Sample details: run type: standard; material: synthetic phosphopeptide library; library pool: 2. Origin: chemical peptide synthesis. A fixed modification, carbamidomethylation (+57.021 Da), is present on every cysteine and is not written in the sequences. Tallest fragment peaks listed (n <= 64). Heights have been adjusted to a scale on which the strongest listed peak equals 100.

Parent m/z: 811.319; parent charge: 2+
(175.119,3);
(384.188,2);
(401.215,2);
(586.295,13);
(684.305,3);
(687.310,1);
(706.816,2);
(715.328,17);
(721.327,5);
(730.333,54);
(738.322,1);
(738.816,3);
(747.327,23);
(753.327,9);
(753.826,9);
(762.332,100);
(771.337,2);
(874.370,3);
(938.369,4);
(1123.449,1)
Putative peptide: no reliable match
Precursor neutral mass: 1620.623 Da